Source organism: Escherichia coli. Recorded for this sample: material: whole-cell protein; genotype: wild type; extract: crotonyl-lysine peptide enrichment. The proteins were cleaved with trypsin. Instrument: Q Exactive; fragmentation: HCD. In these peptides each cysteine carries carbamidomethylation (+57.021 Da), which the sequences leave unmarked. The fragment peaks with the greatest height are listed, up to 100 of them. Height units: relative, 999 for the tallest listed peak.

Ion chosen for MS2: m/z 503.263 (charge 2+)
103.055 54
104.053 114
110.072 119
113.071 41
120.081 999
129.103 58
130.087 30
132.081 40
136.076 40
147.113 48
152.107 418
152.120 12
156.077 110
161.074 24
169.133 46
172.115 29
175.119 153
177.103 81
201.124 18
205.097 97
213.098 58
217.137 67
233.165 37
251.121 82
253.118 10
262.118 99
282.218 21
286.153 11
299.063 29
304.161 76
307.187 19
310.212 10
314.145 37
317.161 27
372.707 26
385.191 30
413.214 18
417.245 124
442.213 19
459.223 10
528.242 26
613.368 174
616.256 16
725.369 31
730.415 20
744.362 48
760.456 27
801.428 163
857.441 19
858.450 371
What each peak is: 175.119: y1 +R | 304.161: y2 +E | 417.245: y3 +I | 613.368: y4 +K[+68.0262] | 307.187: y4++ | 372.707: y5++ +M | 801.428: y6 +G | 858.450: y7 +G | 205.097: b2 +FG | 262.118: b3 +G | 286.153: y2-H2O | 177.103: a2 | 282.218: int. K[+68.0262]I-CO | 310.212: int. K[+68.0262]I | 385.191: int. GMK[+68.0262] | 442.213: int. GGMK[+68.0262] | 104.053: M immonium | 120.081: F immonium
Matches: {"FGGMK[+68.0262]IER": "99%"}
PTMs: crotonylation on K5; Matched intensity: 61%; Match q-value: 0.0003; Source protein: Fumarate reductase flavoprotein subunit (frdA, P00363); Protein's organism: Escherichia coli; Measured neutral mass: 1004.511 Da